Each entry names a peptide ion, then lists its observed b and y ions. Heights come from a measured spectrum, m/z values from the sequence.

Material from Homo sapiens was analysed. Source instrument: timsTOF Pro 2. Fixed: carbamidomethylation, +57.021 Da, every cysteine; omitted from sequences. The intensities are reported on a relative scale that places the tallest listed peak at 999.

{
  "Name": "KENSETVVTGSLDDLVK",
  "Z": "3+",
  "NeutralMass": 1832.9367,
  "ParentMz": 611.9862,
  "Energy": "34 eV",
  "peaks": [[459.220, 553, "b4"], [474.292, 471, "y4"], [588.262, 660, "b5"], [589.319, 809, "y5"], [702.403, 999, "y6"], [788.378, 462, "b7"], [846.457, 388, "y8"], [887.447, 462, "b8"], [947.504, 149, "y9"]]
}

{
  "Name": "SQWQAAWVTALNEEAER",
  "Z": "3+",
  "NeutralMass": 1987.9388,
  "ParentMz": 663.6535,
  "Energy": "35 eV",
  "peaks": [[375.199, 528, "y3"], [430.709, 633, "y7²⁺"], [504.241, 711, "y4"], [516.751, 781, "y9²⁺"], [601.273, 478, "b5"], [633.284, 401, "y5"], [672.310, 999, "b6"], [747.327, 781, "y6"], [858.389, 401, "b7"], [860.411, 155, "y7"], [931.448, 155, "y8"], [957.458, 267, "b8"], [1032.496, 668, "y9"], [1129.542, 591, "b10"], [1131.564, 302, "y10"]]
}

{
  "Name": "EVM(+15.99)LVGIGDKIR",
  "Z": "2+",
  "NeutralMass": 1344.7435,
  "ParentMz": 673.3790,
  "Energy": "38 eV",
  "peaks": [[376.154, 465, "b3"], [416.298, 236, "y3"], [489.238, 618, "b4"], [531.325, 305, "y4"], [588.346, 798, "y5"], [645.328, 472, "b6"], [701.430, 416, "y6"], [758.452, 999, "y7"], [815.433, 284, "b8"], [857.520, 340, "y8"], [970.604, 562, "y9"], [1117.640, 430, "y10"], [1171.639, 618, "b11"]]
}

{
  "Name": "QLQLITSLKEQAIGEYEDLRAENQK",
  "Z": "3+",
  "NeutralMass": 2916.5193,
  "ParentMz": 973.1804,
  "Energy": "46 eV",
  "peaks": [[483.293, 244, "b4"], [589.294, 407, "y5"], [596.377, 401, "b5"], [726.342, 302, "y12²⁺"], [826.965, 505, "b15²⁺"], [973.017, 575, "b17²⁺"], [973.506, 999, "y8"], [1161.582, 378, "y20²⁺"], [1218.124, 58, "y21²⁺"], [1265.163, 290, "b22²⁺"], [1274.666, 372, "y22²⁺"], [1338.696, 366, "y23²⁺"], [1395.238, 418, "y24²⁺"], [1451.676, 197, "y12"]]
}